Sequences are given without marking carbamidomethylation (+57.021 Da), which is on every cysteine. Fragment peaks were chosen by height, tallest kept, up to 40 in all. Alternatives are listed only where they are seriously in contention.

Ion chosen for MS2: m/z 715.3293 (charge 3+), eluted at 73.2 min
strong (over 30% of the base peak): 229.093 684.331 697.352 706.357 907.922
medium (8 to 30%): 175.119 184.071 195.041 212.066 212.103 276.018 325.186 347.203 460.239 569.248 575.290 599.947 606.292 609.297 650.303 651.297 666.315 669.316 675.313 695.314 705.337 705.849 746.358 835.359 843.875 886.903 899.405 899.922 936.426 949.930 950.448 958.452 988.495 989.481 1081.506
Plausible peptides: {"NNTPSTNEIKEGFVWNQK + a calcium ion in place of two protons (+37.947 Da) (site open)": 0.40}
Neutral mass: 2142.966 Da
Labelled peaks: 907.922: y15^2; 229.093: b2; 212.066: b2-NH3; 899.405: y15-NH3^2; 949.930: y16-NH3^2; 958.452: y16^2; 989.481: y8-H2O; 569.248: b10^2; 575.290: y4

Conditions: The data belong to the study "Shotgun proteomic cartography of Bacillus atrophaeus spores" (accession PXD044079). Material from Bacillus atrophaeus ATCC 9372 was analysed. Shotgun proteomics was used to catalogue the proteome of Bacillus atrophaeus spores, a biological indicator used to test decontamination procedures. Four spore protein samples were analysed. Sample conditions: strain: ATCC 9372; material: spores; extract: SDS-PAGE single band, trypsin digest. Proteins were cut into peptides with trypsin. The data come from Q Exactive HF.